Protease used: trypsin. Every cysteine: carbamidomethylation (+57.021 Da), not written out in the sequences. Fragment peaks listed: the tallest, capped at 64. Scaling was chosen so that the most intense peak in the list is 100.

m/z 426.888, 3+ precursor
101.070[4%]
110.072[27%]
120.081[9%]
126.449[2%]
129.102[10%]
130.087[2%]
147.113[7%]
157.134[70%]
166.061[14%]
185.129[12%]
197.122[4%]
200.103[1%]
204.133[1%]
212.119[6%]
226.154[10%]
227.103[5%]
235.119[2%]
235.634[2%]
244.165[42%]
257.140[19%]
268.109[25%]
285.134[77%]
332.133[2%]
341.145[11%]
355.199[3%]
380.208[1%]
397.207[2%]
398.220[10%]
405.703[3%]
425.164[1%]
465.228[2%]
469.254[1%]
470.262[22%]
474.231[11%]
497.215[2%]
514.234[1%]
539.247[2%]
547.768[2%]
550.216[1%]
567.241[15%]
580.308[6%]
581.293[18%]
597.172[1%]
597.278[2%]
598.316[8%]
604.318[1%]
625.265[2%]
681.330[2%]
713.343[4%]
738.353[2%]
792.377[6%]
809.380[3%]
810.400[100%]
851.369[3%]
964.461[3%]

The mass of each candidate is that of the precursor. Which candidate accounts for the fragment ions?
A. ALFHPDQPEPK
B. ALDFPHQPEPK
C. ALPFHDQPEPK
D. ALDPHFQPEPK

A, i.e. ALFHPDQPEPK.

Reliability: very strong, 99%
Matched peaks:
147.11,y1
244.17,y2
470.26,y4
235.63,y4++
598.32,y5
713.34,y6
810.40,y7
405.70,y7++
474.23,y8++
547.77,y9++
604.32,y10++
185.13,b2
469.25,b4
681.33,b6
129.10,y1-H2O
130.09,y1-NH3
226.15,y2-H2O
355.20,y3-H2O
580.31,y5-H2O
581.29,y5-NH3
465.23,y8-H2O++
539.25,y9-NH3++
792.38,b7-NH3
157.13,a2
227.10,int. PE
235.12,int. HP
257.14,int. FH-CO
285.13,int. FH
341.15,int. PDQ
398.22,int. LFH
497.22,int. FHPD
567.24,int. PDQPE
101.07,immonium Q
110.07,immonium H
120.08,immonium F